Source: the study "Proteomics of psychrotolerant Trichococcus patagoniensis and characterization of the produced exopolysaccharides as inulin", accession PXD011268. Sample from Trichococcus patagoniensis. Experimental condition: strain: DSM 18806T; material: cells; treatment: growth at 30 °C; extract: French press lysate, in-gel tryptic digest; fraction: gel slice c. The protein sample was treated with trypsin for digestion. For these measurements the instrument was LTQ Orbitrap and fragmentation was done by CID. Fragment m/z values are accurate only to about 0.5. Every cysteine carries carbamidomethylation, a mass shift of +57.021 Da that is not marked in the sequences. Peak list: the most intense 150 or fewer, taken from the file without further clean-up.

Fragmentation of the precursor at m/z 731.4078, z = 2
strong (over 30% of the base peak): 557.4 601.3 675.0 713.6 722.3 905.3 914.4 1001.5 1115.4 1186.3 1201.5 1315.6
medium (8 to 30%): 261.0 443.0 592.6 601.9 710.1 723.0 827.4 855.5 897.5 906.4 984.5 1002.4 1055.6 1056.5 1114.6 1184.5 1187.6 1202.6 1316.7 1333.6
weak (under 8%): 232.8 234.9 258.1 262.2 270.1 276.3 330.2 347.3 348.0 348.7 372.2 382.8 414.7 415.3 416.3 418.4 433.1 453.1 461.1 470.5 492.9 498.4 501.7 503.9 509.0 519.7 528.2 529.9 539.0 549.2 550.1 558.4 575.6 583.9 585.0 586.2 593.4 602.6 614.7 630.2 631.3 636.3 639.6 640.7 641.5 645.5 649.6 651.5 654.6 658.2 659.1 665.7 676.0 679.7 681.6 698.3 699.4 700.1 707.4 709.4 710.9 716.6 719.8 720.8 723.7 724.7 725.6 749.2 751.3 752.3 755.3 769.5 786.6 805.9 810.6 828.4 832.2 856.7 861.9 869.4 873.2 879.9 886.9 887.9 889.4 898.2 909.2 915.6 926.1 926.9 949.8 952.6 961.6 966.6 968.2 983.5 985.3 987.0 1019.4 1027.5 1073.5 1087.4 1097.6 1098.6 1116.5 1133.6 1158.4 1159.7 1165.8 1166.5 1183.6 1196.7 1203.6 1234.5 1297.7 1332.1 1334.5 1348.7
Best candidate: IFSLSSNRPLAEK (high)
Error: +1.6 ppm; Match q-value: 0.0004; Source protein: Ribose-phosphate pyrophosphokinase (prs, A0A2T5IPA8); Location: 12-24; Observed mass: 1460.801 Da
Explained peaks: 258.1 y2-H2O, 261.0 b2, 347.3 y3, 557.4 y5, 558.4 y5 M+1, 601.3 y11++, 675.0 y12++, 713.6 y6, 722.3 precursor-H2O++, 827.4 y7, 828.4 y7 M+1, 897.5 y8-NH3, 905.3 b8, 906.4 b8 M+1, 914.4 y8, 915.6 y8 M+1, 983.5 y9-H2O, 984.5 b9-H2O or y9-NH3, 1001.5 y9, 1114.6 y10, 1115.4 b10, 1116.5 b10 M+1, 1183.6 y11-H2O, 1184.5 y11-NH3, 1201.5 y11, 1202.6 y11 M+1, 1315.6 b12, 1316.7 b12 M+1, 1348.7 y12